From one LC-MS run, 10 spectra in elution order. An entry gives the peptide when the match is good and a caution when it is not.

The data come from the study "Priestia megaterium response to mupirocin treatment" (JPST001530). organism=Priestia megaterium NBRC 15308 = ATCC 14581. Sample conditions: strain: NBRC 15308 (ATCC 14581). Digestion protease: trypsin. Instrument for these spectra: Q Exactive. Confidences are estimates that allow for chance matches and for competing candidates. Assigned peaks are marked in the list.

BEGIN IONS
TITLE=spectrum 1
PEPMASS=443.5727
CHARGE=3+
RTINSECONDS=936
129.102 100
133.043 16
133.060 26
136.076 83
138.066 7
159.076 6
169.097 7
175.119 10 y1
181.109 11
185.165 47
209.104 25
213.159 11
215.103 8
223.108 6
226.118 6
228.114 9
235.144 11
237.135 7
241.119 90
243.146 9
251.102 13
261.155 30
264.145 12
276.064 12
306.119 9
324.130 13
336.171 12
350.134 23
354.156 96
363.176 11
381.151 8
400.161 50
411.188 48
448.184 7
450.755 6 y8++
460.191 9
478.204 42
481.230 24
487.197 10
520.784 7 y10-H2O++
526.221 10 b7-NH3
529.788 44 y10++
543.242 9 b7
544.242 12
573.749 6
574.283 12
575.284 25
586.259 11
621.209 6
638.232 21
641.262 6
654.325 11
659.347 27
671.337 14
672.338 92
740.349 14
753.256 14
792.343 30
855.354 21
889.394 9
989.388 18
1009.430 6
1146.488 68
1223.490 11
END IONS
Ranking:
* GGGVGTNGSTLRPR: very likely
Calculated monoisotopic mass: 1327.6957 Da; Protein match: Ribonucleoside-diphosphate reductase (BG04_1398, A0A0B6AVP0); Species: Priestia megaterium; Residues the ladder does not order: G1-V4, G5-T6, G8-P13

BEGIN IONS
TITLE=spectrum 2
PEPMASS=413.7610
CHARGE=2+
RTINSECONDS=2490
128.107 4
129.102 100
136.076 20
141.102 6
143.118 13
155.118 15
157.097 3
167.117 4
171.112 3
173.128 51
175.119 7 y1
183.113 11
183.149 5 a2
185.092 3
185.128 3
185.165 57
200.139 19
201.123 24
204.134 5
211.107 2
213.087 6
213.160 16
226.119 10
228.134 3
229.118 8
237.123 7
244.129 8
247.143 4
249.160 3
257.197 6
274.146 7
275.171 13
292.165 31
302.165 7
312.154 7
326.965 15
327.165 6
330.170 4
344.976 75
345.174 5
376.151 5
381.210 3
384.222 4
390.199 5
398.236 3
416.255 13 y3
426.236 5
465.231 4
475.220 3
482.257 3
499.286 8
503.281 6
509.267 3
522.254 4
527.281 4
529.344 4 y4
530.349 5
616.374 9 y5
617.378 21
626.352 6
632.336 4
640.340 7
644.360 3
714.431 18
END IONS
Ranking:
* LPSLIQR: very likely
Calculated monoisotopic mass: 825.5072 Da; Protein match: Transcription-repair-coupling factor (mfd, A0A0B6A6E9); Species: Priestia megaterium; Residues the ladder does not order: L1-P2, I5-Q6

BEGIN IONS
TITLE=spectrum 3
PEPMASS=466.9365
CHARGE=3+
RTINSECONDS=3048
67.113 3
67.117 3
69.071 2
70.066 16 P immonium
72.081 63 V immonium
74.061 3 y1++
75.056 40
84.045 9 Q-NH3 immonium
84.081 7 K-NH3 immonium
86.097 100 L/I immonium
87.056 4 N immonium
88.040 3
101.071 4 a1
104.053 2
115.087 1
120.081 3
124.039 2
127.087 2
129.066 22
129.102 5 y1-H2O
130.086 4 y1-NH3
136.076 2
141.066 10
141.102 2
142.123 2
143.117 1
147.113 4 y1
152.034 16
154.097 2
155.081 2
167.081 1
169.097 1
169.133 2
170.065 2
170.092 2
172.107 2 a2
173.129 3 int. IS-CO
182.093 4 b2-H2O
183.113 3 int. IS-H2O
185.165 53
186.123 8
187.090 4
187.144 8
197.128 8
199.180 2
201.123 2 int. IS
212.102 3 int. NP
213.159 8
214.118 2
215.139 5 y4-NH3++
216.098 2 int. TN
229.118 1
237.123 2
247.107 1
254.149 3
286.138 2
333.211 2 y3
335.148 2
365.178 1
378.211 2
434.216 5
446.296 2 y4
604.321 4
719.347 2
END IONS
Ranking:
* QAITNPNTIISVK: likely
Probably co-isolated: VLDGLVCGR, 2+, precursor 466.26. Ions: b2 213.159, y3 335.148, y4 434.216, y6 604.321, y7 719.347

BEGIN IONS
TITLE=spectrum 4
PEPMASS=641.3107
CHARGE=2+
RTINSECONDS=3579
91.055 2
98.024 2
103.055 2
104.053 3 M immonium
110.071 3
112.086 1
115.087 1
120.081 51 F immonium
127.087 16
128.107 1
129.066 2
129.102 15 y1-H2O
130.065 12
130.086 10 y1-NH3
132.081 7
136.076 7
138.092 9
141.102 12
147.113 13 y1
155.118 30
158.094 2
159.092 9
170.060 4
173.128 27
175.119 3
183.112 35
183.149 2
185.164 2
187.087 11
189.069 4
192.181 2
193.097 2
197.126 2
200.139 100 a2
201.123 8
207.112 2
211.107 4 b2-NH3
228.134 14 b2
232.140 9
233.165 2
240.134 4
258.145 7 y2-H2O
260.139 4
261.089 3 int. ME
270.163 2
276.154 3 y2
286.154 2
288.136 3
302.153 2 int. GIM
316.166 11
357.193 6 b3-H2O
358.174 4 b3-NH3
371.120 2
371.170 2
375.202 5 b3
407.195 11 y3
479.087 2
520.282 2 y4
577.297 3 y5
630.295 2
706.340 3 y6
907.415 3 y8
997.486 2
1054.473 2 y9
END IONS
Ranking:
* NLFSNEGIMEK: near certain
Calculated monoisotopic mass: 1280.6071 Da; Protein match: Small ribosomal subunit protein bS16 (rpsP, A0A0B6AVJ6); Species: Priestia megaterium; Residues the ladder does not order: N1-L2, S4-N5

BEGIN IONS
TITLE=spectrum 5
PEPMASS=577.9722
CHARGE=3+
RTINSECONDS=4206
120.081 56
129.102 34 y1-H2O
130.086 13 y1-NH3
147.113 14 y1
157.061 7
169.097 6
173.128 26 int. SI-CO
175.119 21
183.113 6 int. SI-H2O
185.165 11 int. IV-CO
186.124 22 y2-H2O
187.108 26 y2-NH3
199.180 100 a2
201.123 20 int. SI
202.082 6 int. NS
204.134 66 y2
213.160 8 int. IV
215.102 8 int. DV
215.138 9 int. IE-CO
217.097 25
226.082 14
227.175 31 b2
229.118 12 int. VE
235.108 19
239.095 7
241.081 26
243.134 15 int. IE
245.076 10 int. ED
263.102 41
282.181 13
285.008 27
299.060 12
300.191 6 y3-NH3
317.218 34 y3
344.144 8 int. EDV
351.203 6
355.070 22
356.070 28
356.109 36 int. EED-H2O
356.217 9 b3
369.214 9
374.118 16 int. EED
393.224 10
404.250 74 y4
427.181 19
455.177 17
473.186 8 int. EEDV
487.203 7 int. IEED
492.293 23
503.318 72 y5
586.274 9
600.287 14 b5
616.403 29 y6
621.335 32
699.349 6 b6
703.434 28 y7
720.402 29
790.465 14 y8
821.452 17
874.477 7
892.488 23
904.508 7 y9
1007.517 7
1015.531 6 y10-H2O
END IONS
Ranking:
* IIEEDVENSSIVSLGK: near certain
Calculated monoisotopic mass: 1730.8938 Da; Protein match: Transcription elongation factor GreA (greA, A0A0B6A9Y6); Species: Priestia megaterium; Residues the ladder does not order: E4-D5

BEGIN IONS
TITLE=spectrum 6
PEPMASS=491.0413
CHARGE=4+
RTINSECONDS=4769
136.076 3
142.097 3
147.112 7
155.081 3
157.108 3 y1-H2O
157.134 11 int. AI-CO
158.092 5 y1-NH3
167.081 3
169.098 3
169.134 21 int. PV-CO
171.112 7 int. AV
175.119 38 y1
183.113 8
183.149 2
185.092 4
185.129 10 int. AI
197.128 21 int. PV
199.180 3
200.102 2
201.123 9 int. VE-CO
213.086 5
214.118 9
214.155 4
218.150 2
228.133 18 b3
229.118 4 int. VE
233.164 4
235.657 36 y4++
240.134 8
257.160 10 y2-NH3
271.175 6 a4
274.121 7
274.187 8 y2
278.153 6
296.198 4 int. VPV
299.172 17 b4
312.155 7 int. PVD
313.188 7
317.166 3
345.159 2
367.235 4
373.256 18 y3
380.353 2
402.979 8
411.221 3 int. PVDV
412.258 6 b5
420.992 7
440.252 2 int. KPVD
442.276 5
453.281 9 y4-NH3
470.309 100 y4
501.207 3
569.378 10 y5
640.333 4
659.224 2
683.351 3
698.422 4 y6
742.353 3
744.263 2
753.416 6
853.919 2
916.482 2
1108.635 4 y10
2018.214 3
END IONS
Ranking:
* GAVAILAEKPVDVEVPVVR: near certain
Calculated monoisotopic mass: 1960.1357 Da; Protein match: UDP-N-acetylmuramoyl-L-alanyl-D-glutamate--2,6-diaminopimelate ligase (murE, A0A0B6AKG6); Species: Priestia megaterium; Residues the ladder does not order: G1-V3, L6-K9, P10-V13

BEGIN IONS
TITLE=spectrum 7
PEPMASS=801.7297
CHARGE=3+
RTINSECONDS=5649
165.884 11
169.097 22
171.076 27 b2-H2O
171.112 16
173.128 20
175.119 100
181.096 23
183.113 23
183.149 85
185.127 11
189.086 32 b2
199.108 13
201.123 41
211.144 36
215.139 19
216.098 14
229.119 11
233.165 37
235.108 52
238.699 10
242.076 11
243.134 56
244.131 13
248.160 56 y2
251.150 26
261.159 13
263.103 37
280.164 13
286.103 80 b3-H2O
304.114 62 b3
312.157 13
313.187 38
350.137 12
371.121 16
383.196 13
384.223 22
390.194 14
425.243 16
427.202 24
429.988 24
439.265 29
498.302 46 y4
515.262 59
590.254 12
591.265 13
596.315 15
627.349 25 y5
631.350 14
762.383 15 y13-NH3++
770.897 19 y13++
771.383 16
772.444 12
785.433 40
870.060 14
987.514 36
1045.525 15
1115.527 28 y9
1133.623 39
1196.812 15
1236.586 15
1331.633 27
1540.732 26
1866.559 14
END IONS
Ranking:
* TSDFLEVAPLSQEEMVEHITK: very likely
Calculated monoisotopic mass: 2402.1675 Da; Protein match: OB-fold nucleic acid binding domain protein (BG04_2868, A0A0B6AMP1); Species: Priestia megaterium; Residues the ladder does not order: T1-S2, F4-A8, P9-Q12, E13-V16, H18-I19, T20-K21

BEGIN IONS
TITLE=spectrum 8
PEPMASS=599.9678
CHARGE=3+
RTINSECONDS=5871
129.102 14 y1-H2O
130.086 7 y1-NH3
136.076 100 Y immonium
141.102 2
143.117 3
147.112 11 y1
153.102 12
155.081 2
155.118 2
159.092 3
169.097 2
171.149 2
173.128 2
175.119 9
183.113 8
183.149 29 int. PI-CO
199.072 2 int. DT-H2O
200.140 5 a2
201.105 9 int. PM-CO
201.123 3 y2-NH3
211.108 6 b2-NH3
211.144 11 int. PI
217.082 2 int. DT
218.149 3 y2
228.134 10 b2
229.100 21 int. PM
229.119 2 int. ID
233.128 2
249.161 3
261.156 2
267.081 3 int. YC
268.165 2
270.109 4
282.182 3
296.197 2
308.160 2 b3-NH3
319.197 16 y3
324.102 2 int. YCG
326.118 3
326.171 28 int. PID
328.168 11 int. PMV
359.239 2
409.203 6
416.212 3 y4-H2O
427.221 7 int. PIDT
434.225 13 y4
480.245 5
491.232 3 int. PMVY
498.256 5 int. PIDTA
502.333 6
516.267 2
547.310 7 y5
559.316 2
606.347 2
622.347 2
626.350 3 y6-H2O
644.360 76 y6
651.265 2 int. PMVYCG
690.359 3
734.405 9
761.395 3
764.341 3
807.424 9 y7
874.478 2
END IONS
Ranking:
* LNPMVYCGLYPIDTAK: near certain
Calculated monoisotopic mass: 1796.8841 Da; Protein match: Elongation factor 4 (lepA, A0A0B6AJY3); Species: Priestia megaterium; Residues the ladder does not order: L1-N2, P3-L9
Probably co-isolated: VVEAEAEVPLAMAEALR, 3+, precursor 599.99. Ions: y1 175.119, y3 359.239, y5 559.316, y6 690.359, y7 761.395, y8 874.478

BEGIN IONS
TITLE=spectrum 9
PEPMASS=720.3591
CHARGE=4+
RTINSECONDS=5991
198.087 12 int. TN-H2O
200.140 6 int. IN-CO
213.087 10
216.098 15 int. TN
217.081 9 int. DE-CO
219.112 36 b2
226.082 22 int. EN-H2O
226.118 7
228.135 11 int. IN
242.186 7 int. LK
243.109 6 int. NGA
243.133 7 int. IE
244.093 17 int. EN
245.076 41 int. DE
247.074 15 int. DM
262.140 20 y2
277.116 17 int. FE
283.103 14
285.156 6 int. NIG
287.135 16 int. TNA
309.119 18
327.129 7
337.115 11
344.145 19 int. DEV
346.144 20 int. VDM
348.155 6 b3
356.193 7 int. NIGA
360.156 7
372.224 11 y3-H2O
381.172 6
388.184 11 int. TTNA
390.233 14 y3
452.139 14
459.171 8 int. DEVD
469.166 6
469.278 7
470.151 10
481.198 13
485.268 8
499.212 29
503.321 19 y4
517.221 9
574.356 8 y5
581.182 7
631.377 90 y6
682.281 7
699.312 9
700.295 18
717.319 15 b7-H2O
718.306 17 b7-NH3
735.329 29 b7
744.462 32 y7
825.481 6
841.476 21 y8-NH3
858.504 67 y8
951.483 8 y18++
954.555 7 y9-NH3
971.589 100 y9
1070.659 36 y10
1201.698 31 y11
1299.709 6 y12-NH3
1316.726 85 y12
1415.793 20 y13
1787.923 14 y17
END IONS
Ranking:
* AFETTNAIENGADEVDMVINIGALKDK: near certain
Calculated monoisotopic mass: 2877.4066 Da; Protein match: Deoxyribose-phosphate aldolase (deoC, A0A0B6A9R5); Species: Priestia megaterium; Residues the ladder does not order: A1-F2, T4-A7, I8-E9, G11-E14, D26-K27

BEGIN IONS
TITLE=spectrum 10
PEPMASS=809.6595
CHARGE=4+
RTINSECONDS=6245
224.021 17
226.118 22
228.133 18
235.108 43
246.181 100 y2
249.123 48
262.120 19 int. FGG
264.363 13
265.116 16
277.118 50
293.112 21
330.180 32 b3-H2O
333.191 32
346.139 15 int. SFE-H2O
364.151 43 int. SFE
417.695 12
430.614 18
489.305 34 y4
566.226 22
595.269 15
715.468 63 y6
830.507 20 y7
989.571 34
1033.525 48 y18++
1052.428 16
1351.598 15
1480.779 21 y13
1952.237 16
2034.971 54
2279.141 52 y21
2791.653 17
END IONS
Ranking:
* ISFEYGLFGGVNDQVEHAEELADLIKDVK: very likely
Calculated monoisotopic mass: 3234.6085 Da; Protein match: Probable dual-specificity RNA methyltransferase RlmN (rlmN, A0A0B6ARG4); Species: Priestia megaterium; Residues the ladder does not order: I1-F8, G9-V11, N12-E16, H17-A22, K26-D27, V28-K29